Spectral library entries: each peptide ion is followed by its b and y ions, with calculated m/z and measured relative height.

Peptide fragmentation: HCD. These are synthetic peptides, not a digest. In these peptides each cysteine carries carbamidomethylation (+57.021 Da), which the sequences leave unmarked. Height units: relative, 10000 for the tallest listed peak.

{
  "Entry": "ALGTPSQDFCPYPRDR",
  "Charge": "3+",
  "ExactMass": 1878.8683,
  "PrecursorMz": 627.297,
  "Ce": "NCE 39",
  "ions": [[175.119, 10000, "y1"], [185.128, 6802, "b2"], [242.150, 3301, "b3"], [290.146, 1100, "y2"], [343.198, 500, "b4"], [402.212, 1700, "y6++"], [482.227, 1400, "y7++"], [527.282, 600, "b6"], [543.300, 1100, "y4"], [555.761, 9502, "y8++"], [613.275, 2200, "y9++"], [677.304, 2200, "y10++"], [706.363, 300, "y5"], [720.820, 5601, "y11++"], [769.346, 9199, "y12++"], [803.416, 2200, "y6"], [848.381, 2700, "y14++"], [963.447, 400, "y7"], [1110.515, 500, "y8"], [1225.542, 200, "y9"]]
}

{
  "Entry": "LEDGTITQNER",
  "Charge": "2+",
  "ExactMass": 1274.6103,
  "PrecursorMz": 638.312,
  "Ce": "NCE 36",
  "ions": [[175.119, 2400, "y1"], [243.134, 3701, "b2"], [304.162, 500, "y2"], [358.161, 800, "b3"], [418.204, 1400, "y3"], [516.230, 200, "b5"], [546.263, 1899, "y4"], [647.311, 9302, "y5"], [760.395, 4900, "y6"], [861.442, 1700, "y7"], [918.464, 6401, "y8"], [1033.491, 10000, "y9"], [1162.533, 2000, "y10"]]
}

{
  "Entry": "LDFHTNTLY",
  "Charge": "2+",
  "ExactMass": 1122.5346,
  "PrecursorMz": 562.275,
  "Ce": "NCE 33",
  "ions": [[182.081, 10000, "y1"], [229.118, 900, "b2"], [295.165, 1100, "y2"], [364.672, 300, "b6++"], [415.196, 1000, "b7++"], [513.246, 2100, "b4"], [614.293, 2600, "b5"], [728.336, 2400, "b6"], [829.384, 6899, "b7"], [942.468, 900, "b8"]]
}

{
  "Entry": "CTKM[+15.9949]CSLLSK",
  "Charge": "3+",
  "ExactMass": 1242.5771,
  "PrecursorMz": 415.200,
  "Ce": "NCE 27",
  "ions": [[147.113, 6401, "y1"], [174.118, 300, "y3++"], [230.660, 700, "y4++"], [234.145, 9399, "y2"], [262.086, 900, "b2"], [269.112, 600, "b4++"], [347.229, 10000, "y3"], [354.191, 300, "y6++"], [390.181, 1300, "b3"], [392.643, 1000, "b6++"], [449.185, 500, "b7++"], [460.313, 5498, "y4"], [491.757, 4500, "y8++"], [537.216, 800, "b4"], [542.280, 4299, "y9++"], [547.345, 3000, "y5"], [697.247, 400, "b5"], [707.376, 1100, "y6"], [784.279, 1000, "b6"], [854.411, 1100, "y7"], [897.363, 800, "b7"]]
}